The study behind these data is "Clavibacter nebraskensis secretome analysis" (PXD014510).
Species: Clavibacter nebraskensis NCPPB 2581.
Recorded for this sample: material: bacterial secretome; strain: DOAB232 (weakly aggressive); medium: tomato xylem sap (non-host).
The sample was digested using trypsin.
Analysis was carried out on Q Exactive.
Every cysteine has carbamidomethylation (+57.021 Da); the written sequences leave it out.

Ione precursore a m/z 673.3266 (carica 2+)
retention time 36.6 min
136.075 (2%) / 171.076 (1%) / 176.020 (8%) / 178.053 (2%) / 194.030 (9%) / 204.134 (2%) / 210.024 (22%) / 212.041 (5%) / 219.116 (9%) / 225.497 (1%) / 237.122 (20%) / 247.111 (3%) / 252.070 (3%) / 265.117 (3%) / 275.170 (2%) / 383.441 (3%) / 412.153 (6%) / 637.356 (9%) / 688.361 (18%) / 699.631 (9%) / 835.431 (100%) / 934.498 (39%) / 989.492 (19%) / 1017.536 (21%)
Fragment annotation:
ion	m/z
y2+	204.134
y3+	275.170
y7+	688.361
y8+	835.431
y9+	934.498
b2+	265.117
b3+	412.153
y10-CH4SO+	1017.536
b2-H2O+	247.111
a2+	237.122
imm. Y	136.075
Peptide candidates:
* TYM[+15.9949]VFEANVAGK (0.99)
Theoretical neutral mass: 1344.6384 Da
Error: +0.2 ppm
Explained intensity: 68%
Bond coverage: 6 of 11
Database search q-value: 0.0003
Source protein: Levansucrase (sacB, A0AAI9EJJ2)
Residues: 287-298
Neutral mass: 1344.639 Da
Order not shown by the fragments: T1-Y2, E6-V9, G11-K12